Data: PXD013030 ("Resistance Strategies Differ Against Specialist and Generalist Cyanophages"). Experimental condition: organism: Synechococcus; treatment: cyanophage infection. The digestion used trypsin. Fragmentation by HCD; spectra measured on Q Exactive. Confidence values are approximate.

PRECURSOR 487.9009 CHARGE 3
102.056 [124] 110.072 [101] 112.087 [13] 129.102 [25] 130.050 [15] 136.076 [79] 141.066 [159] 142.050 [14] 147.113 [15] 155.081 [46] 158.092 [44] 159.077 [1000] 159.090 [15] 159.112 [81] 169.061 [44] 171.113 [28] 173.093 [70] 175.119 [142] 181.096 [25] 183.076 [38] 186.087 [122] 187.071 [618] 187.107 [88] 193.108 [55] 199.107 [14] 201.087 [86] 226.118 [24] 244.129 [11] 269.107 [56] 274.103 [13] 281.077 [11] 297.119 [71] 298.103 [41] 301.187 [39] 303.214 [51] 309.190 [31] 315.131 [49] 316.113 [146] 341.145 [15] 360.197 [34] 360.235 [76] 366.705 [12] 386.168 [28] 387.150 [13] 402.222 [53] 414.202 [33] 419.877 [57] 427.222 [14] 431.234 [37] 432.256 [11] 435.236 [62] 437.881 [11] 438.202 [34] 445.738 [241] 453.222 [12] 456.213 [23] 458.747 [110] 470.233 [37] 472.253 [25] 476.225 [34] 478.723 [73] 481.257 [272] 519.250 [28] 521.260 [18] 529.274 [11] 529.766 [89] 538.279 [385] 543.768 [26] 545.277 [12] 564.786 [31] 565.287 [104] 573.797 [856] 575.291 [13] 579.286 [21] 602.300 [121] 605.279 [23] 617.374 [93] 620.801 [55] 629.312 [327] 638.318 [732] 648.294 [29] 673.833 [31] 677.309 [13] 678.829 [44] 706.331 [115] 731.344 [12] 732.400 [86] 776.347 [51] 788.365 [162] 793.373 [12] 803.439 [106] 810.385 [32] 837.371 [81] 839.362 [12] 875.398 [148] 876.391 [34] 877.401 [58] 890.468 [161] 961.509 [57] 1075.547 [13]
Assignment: DAEANASADK[Carbamidomethyl]EKR, more likely than not, 70%; alternatively DAEANASADKEK[Carbamidomethyl]R, less likely, 15%; alternatively other, less likely, 15%
Localization is not certain.
Peaks accounted for for the first candidate:
102.056 → E immonium
112.087 → R-NH3 immonium
158.092 → y1-NH3+
159.077 → a2+
169.061 → b2-H2O+
173.093 → int AE-CO
175.119 → y1+
183.076 → int AE-H2O
186.087 → int AN
187.071 → b2+
201.087 → int AE
274.103 → int SAD
297.119 → int EAN-H2O
298.103 → b3-H2O+
303.214 → y2+
309.190 → y4++
315.131 → int EAN
316.113 → b3+
366.705 → y5++
386.168 → int AEAN
387.150 → b4+
402.222 → y6++
432.256 → y3+
445.738 → y7++
472.253 → y8-H2O++
481.257 → y8++
529.274 → y9-H2O++
529.766 → y9-NH3++
538.279 → y9++
564.786 → y10-H2O++
565.287 → y10-NH3++
573.797 → y10++
617.374 → y4+
629.312 → y11-H2O++
638.318 → y11++
673.833 → y12++
732.400 → y5+
803.439 → y6+
890.468 → y7+
961.509 → y8+
1075.547 → y9+